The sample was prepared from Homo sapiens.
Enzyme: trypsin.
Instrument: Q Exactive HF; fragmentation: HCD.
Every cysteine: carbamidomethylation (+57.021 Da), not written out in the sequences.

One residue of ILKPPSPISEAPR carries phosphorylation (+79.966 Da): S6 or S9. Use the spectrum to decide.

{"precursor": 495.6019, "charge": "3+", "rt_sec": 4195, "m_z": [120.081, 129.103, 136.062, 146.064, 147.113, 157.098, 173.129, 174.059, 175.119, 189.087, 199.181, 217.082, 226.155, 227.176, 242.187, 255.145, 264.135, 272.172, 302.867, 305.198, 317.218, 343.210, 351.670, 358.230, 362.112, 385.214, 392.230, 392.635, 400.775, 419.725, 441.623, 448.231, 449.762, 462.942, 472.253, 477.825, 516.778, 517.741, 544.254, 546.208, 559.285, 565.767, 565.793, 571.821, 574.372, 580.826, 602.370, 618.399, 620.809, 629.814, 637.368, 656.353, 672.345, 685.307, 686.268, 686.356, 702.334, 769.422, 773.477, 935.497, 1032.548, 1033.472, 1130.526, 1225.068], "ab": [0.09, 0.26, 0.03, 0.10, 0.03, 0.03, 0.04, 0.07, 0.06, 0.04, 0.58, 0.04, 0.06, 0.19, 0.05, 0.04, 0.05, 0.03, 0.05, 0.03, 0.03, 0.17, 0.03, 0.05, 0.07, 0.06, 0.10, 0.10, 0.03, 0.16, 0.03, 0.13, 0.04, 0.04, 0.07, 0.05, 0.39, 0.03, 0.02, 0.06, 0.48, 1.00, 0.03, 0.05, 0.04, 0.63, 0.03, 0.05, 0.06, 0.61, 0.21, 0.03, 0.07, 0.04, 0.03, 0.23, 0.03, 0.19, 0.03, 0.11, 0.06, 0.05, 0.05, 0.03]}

The site turns out to be S6: ILKPPS(ph)PISEAPR. On the basis of y7^2+ at 385.214, y5 at 559.285 and y7 at 769.422, the site that fits is S6, not S9.

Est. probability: 99%
Fragment ions: {"y10^2+": 565.767, "y11-H3PO4^2+": 580.826, "y11^2+": 629.814, "a2": 199.181, "y5": 559.285, "y10-H3PO4^2+": 516.778, "y12^2+": 686.356, "y12-H3PO4^2+": 637.368, "y7": 769.422, "b2": 227.176, "y3": 343.210, "y8-H3PO4^2+": 419.725, "y9-H3PO4": 935.497, "int PPS(ph)": 362.112, "y4": 472.253, "y1": 175.119, "y10-H3PO4": 1032.548, "int KP": 226.155, "y11-H2O^2+": 620.809, "y7^2+": 385.214, "y10": 1130.526, "b7-H3PO4^2+": 358.230, "y9": 1033.472, "b6-H3PO4": 618.399, "int LK": 242.187, "precursor-H3PO4^3+": 462.942, "int SE": 217.082, "y2-NH3": 255.145, "int SE-CO": 189.087, "y2": 272.172}